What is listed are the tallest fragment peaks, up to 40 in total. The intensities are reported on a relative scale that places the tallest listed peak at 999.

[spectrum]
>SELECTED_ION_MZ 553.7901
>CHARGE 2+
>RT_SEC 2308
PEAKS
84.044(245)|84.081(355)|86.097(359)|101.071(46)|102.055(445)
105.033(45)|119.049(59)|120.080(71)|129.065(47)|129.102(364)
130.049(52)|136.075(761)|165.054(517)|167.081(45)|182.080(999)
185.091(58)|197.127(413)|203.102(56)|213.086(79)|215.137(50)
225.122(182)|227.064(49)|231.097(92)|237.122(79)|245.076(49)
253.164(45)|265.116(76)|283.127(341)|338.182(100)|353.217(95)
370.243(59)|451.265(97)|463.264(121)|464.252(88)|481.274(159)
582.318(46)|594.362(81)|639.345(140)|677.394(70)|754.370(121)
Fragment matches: 182.080 is y1 +Y, 283.127 is y2 +T, 225.122 is b2 +[-17.0265]-QL, 353.217 is b3 +K, 481.274 is b4 +Q, 594.362 is b5 +L, 265.116 is y2-H2O, 463.264 is b4-H2O, 464.252 is b4-NH3, 677.394 is b6-H2O, 84.044 is a1, 197.127 is a2, 203.102 is TE-CO internal, 213.086 is TE-H2O internal, 215.137 is LT internal, 231.097 is TE internal, 370.243 is LKQ internal, 84.081 is Imm-K-NH3, 86.097 is Imm-L/I, 101.071 is Imm-Q, 102.055 is Imm-E, 136.075 is Imm-Y
ID: [-17.0265]-QLKQLTETY [99%]
PTMs: cyclisation to pyroglutamate on the N-terminus; Chemical formula: C50H79N11O17; Monoisotopic mass: 1105.5655 Da; Explained intensity: 72%; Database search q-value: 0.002; Taxon: Homo sapiens; Precursor neutral mass: 1105.566 Da

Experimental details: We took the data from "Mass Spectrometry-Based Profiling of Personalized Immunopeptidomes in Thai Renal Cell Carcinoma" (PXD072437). Derived from Homo sapiens. Experimental condition: material: kidney tumour tissue; clinical group: renal cell carcinoma; extract: HLA class I immunopeptides (W6/32 immunoprecipitation); fraction: 3. Peptides analyzed as is, no protease digest. Note that the instrument was Q Exactive HF.